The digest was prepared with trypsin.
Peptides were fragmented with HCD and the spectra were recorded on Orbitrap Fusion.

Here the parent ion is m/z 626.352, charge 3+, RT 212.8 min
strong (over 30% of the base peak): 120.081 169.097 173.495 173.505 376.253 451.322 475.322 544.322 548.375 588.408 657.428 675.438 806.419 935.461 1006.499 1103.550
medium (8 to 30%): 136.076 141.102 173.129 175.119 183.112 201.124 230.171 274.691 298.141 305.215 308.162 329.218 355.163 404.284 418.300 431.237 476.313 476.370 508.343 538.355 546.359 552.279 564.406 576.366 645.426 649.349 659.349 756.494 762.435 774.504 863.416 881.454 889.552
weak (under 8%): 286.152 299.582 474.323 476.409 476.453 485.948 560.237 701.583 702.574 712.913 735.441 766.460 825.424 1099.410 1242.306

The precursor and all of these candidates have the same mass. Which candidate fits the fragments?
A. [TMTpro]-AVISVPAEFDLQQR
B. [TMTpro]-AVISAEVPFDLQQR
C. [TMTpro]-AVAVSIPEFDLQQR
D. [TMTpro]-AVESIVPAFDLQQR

[TMTpro]-AVISVPAEFDLQQR (A). Count of matched b and y ions: 14 for A, 9 for B, 10 for C and 7 for D.

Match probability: 99%
Explained peaks: immonium F 120.081, int. PA-CO 141.102, int. PA 169.097, int. IS-CO 173.129, y1 175.119, int. IS-H2O 183.112, int. IS 201.124, y2-NH3 286.152, int. PAE 298.141, intact tag 305.215, b1 376.253, y3 431.237, b2 475.322, y4 544.322, y9^2 552.279, int. PAEFD 560.237, b3 588.408, b4-H2O 657.428, y5 659.349, b4 675.438, b5-H2O 756.494, b5 774.504, y6 806.419, y7 935.461, y8 1006.499, y9 1103.550